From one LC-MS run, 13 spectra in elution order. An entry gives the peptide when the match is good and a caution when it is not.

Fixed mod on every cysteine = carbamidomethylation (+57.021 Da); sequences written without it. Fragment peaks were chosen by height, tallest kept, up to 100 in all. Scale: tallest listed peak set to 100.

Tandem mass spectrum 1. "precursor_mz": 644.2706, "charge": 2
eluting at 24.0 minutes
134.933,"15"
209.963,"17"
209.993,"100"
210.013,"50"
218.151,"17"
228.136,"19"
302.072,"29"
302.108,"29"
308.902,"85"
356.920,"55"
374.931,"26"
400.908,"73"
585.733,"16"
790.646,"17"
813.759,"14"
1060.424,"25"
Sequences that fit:
1. VQM[Oxidation]QCYEDAK: 60%
2. something unlisted: 40%
Fragment assignments: y2 at 218.151; b2 at 228.136; y9-H2O²⁺ at 585.733; y8 at 1060.424

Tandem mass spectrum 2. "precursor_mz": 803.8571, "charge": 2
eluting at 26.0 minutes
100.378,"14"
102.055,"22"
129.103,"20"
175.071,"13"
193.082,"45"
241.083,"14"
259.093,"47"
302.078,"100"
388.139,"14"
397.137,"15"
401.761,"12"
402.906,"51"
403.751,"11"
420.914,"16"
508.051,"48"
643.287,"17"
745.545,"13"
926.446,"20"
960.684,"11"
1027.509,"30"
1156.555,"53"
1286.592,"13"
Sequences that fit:
1. LGSKPEENATEEESS: 90%
Bond coverage: 5 of 14 | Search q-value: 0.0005 | Protein: Mitochondrial proton/calcium exchanger protein (AT9943_LOCUS14071, A0A7G2EVE8) | Location: 741-755
Fragment assignments: immonium E at 102.055; y2-H2O at 175.071; y2 at 193.082; b12²⁺ at 643.287; b9 at 926.446; b10 at 1027.509; b11 at 1156.555

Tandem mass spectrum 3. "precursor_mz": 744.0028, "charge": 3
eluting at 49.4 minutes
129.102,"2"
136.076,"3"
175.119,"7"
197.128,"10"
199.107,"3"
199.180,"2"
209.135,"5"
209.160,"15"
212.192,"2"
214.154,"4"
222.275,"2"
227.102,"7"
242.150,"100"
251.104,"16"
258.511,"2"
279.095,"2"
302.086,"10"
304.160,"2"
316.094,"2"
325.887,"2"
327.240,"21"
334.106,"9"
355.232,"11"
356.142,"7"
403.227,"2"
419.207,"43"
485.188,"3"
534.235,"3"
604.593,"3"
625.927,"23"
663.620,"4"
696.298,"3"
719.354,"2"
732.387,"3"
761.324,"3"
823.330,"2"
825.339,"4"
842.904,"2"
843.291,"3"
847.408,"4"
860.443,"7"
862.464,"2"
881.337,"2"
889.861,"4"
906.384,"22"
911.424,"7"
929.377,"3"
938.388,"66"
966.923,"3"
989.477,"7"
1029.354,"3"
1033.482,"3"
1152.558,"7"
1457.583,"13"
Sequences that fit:
1. AGLLPEEENEDADQGKDPM[Oxidation]R: 99%
Bond coverage: 11 of 19 | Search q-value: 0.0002
Fragment assignments: y1 at 175.119; internal PE-CO at 199.107; a3 at 214.154; internal PE at 227.102; b3 at 242.150; a4 at 327.240; b4 at 355.232; internal PEE at 356.142; y3 at 419.207; internal PEEE at 485.188; y4 at 534.235; y17³⁺ at 663.620; y12²⁺ at 696.298; y6 at 719.354; y14²⁺ at 825.339; y7 at 847.408; y15²⁺ at 889.861; y16-CH4SO²⁺ at 906.384; y16-H2O²⁺ at 929.377; y16²⁺ at 938.388; y9 at 1033.482

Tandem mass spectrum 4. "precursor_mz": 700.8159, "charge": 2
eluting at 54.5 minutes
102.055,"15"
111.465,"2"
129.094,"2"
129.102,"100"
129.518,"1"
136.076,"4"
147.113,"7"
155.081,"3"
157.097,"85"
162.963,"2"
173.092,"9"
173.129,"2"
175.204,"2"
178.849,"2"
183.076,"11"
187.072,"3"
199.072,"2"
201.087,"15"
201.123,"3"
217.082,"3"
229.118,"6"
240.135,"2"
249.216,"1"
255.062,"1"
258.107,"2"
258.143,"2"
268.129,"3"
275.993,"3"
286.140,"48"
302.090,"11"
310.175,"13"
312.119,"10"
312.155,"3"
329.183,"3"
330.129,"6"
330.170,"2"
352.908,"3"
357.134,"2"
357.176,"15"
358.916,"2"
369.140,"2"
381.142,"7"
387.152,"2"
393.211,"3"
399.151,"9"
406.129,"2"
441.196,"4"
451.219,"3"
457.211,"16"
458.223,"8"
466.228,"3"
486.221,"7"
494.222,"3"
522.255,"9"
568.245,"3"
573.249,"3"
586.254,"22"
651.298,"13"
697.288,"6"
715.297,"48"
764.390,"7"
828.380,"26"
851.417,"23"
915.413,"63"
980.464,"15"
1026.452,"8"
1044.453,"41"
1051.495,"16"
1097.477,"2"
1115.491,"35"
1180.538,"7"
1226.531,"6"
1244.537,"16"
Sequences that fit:
1. GVEAESIEEM[Oxidation]YK: 99%
Bond coverage: 10 of 11 | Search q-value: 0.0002
Fragment assignments: immonium E at 102.055; a2 at 129.102; immonium Y at 136.076; y1 at 147.113; b2 at 157.097; internal EA-CO at 173.092; internal SI-CO at 173.129; internal EA-H2O at 183.076; internal ES-H2O at 199.072; internal EA at 201.087; internal SI at 201.123; internal ES at 217.082; internal VE at 229.118; a3 at 258.143; b3-H2O at 268.129; b3 at 286.140; y2 at 310.175; internal EAE-H2O at 312.119; a4 at 329.183; internal EAE at 330.129; b4 at 357.176; y3-CH4SO at 393.211; internal EEM[Oxidation] at 406.129; y3 at 457.211; a5 at 458.223; b5 at 486.221; y4-CH4SO at 522.255; y4-H2O at 568.245; b6 at 573.249; y4 at 586.254; y5-CH4SO at 651.298; y5-H2O at 697.288; y5 at 715.297; y6 at 828.380; y7-CH4SO at 851.417; y7 at 915.413; y8-H2O at 1026.452; y8 at 1044.453; y9-CH4SO at 1051.495; y9-H2O at 1097.477; y9 at 1115.491; y10-CH4SO at 1180.538; y10-H2O at 1226.531; y10 at 1244.537

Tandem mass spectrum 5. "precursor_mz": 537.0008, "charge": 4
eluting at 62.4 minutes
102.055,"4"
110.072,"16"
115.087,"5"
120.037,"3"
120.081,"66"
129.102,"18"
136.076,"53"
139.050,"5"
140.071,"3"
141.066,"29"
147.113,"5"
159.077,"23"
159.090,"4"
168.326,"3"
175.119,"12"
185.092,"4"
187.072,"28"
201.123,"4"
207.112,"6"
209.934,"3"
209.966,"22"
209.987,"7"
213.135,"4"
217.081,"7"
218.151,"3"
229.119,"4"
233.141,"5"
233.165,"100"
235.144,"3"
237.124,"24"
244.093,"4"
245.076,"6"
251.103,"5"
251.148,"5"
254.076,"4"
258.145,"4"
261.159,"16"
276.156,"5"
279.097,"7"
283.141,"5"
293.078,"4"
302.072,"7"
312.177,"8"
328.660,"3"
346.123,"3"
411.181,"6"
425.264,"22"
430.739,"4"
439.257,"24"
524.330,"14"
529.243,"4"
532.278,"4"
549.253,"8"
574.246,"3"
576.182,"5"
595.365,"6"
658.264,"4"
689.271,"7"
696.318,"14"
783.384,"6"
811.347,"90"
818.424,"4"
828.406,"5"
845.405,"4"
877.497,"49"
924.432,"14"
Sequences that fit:
1. ADETYDYCHIPGQAVLHR: 90%
Bond coverage: 8 of 17 | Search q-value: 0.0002
Fragment assignments: immonium E at 102.055; immonium H at 110.072; immonium Y at 136.076; a2 at 159.077; y1 at 175.119; b2 at 187.072; y3²⁺ at 213.135; internal DE-CO at 217.081; internal DE at 245.076; internal YD-CO at 251.103; internal HI at 251.148; internal YD at 279.097; internal PGQ at 283.141; y2 at 312.177; internal DET at 346.123; internal CHI at 411.181; y3 at 425.264; y8-NH3²⁺ at 430.739; y8²⁺ at 439.257; y4 at 524.330; internal YCHI at 574.246; y5 at 595.365; y13²⁺ at 783.384; y8 at 877.497
Looks chimeric with: FIDFSGEEK [z=2] - y1 at 147.113; b2 at 261.159; y2 at 276.156; y5 at 549.253; y6 at 696.318; y7 at 811.347; y8 at 924.432

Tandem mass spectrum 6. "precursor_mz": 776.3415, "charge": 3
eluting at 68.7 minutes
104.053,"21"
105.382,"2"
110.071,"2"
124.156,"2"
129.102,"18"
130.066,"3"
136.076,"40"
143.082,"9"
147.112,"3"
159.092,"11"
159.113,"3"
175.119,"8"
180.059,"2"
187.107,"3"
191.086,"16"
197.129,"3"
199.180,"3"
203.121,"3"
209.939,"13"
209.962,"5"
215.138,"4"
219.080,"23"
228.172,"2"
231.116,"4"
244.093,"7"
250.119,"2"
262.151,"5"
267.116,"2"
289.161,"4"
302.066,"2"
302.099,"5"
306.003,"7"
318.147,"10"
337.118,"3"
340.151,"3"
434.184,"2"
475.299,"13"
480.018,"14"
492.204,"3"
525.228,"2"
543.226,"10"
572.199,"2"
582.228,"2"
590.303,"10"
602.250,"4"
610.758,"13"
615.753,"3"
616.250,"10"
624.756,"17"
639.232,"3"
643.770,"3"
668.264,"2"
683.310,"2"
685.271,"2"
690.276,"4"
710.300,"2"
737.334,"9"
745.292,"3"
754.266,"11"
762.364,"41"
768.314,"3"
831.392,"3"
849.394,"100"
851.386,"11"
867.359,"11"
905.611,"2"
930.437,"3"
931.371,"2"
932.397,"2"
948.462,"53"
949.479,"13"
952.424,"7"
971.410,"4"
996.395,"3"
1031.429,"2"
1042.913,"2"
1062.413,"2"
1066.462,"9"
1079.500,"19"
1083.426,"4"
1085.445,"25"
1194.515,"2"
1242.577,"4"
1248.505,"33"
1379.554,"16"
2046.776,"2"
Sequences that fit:
1. SMVWSHNENYMVSGDDGGTLK: 99%
Bond coverage: 9 of 20 | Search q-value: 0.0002
Fragment assignments: immonium M at 104.053; immonium H at 110.071; y1-H2O at 129.102; immonium Y at 136.076; y1 at 147.112; immonium W at 159.092; internal VS-CO at 159.113; internal VS at 187.107; a2 at 191.086; internal TL-H2O at 197.129; internal MV-CO at 203.121; internal TL at 215.138; b2 at 219.080; internal MV at 231.116; internal NE at 244.093; b3 at 318.147; b9²⁺ at 543.226; b10-H2O²⁺ at 615.753; b10-NH3²⁺ at 616.250; b10²⁺ at 624.756; b11²⁺ at 690.276; b6-H2O at 710.300; y8 at 762.364; y9-H2O at 831.392; y9 at 849.394; y10 at 948.462; b8 at 971.410; y11 at 1079.500; b9 at 1085.445; y12 at 1242.577; b10 at 1248.505; b11 at 1379.554
Looks chimeric with: KLPPISADECMSEIDM[Oxidation]DDSR [z=3] - y1 at 175.119; y2 at 262.151; y4 at 492.204; y6 at 754.266; y8 at 996.395; y9 at 1083.426

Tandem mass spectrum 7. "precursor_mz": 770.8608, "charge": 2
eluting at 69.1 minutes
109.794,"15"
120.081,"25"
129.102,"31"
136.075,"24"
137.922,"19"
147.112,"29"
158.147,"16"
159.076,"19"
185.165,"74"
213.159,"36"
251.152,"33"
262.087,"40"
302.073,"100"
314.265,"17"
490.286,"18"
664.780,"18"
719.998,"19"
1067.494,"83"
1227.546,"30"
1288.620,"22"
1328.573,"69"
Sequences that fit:
1. VLTCGEEFDLETK: 90%
Bond coverage: 4 of 12 | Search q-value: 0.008 | Protein: At1g14330/F14L17_7 (At1g14330, Q9M9S9) | Location: 299-311
Fragment assignments: immonium F at 120.081; y1-H2O at 129.102; y1 at 147.112; a2 at 185.165; b2 at 213.159; internal TC at 262.087; y4 at 490.286; y11²⁺ at 664.780; y9 at 1067.494; y11 at 1328.573

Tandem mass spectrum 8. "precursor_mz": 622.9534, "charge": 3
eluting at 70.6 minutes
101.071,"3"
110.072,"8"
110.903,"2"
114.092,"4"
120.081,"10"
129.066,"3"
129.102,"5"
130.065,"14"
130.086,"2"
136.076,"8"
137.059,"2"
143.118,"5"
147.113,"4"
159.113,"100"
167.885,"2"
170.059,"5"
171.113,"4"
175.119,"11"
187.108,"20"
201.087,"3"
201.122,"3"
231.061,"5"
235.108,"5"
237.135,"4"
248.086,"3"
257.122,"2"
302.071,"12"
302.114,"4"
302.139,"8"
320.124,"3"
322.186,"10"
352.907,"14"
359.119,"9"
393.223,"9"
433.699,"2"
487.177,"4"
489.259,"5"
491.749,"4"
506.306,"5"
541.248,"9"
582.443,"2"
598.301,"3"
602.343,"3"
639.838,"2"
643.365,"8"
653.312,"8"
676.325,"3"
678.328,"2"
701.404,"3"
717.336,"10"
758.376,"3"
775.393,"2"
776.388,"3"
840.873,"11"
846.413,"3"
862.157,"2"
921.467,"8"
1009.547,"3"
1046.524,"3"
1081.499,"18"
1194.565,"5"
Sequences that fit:
1. SVDDQQLCYDHLAFR: 99%
Bond coverage: 10 of 14 | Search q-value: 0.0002 | Protein: 2-oxoadipate dioxygenase/decarboxylase, chloroplastic (At1g07040, Q9LMJ7) | Location: 103-117
Fragment assignments: immonium Q at 101.071; immonium H at 110.072; immonium F at 120.081; immonium Y at 136.076; a2 at 159.113; y1 at 175.119; b2 at 187.108; internal DD at 231.061; internal QQ at 257.122; b3 at 302.139; y2 at 322.186; internal DDQ at 359.119; y3 at 393.223; internal DDQQ at 487.177; y4 at 506.306; y8²⁺ at 541.248; y5 at 643.365; y10-NH3²⁺ at 653.312; y11-NH3²⁺ at 717.336; y13²⁺ at 840.873; y7 at 921.467; y8 at 1081.499; y9 at 1194.565

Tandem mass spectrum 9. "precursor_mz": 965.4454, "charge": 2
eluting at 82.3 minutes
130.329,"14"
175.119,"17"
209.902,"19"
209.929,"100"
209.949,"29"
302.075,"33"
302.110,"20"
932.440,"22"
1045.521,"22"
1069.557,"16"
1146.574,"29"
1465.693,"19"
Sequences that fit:
1. FSTEGDFTLNGELDAGTR: 90%
Bond coverage: 5 of 17 | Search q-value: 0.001
Fragment assignments: y1 at 175.119; y9 at 932.440; y10 at 1045.521; y11 at 1146.574; y14 at 1465.693

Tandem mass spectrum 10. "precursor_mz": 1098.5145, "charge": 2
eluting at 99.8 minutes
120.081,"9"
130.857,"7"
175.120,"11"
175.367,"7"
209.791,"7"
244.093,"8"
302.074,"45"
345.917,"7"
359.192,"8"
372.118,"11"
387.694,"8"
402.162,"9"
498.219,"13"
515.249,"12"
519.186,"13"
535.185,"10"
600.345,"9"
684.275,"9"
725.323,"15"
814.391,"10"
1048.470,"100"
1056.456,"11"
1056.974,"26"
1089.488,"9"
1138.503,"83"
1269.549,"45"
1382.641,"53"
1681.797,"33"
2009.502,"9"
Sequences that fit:
1. SAENLGELLMGDQIDNSAYR: 90%
Bond coverage: 7 of 19 | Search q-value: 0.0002
Fragment assignments: y1 at 175.120; internal EN at 244.093; b4 at 402.162; b5-NH3 at 498.219; b5 at 515.249; b7-NH3 at 684.275; y6 at 725.323; b8 at 814.391; y10 at 1138.503; y11 at 1269.549; y12 at 1382.641; y15 at 1681.797

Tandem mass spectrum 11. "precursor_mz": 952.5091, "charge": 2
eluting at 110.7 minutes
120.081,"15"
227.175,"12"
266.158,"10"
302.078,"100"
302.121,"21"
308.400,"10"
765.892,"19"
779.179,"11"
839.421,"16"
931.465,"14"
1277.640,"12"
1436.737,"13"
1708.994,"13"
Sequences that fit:
1. LIFPGVGAFAPAM[Oxidation]DVLNR: 60%
2. something unlisted: 40%
Fragment assignments: immonium F at 120.081; b2 at 227.175; y15²⁺ at 765.892; y16²⁺ at 839.421; y8 at 931.465; y12 at 1277.640

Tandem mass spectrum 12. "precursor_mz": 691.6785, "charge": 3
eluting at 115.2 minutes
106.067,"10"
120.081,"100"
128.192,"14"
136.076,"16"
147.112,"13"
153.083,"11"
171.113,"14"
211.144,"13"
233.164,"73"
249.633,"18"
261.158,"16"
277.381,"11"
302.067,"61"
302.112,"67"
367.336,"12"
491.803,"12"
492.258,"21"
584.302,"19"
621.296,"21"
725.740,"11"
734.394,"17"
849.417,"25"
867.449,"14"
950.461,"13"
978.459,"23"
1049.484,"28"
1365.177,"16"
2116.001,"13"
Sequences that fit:
1. VAVEGQPETIAEDIESMVR: 90%
Bond coverage: 8 of 18 | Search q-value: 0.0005
Fragment assignments: b2 at 171.113; y4 at 492.258; b6 at 584.302; y5 at 621.296; y6 at 734.394; y7 at 849.417; y8 at 978.459; y9 at 1049.484

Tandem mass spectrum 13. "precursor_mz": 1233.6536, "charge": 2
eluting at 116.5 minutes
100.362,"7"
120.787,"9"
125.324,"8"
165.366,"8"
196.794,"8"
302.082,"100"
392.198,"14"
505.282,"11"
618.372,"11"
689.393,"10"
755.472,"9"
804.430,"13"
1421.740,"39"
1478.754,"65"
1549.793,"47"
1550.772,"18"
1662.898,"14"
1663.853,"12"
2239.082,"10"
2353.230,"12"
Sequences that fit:
1. VAEPFFLLAGPNVIESEEHVLR: 60%
2. something unlisted: 40%
Fragment assignments: internal PFF at 392.198; internal PFFL at 505.282; b7 at 804.430; y12 at 1421.740; y13 at 1478.754; y14 at 1549.793; y15 at 1662.898

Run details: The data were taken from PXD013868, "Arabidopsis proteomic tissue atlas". The sample was taken from Arabidopsis thaliana. Recorded for this sample: strain: Columbia-0; genotype: wild type. The digestion used trypsin. Tandem mass spectra were obtained on Q Exactive HF by means of HCD fragmentation.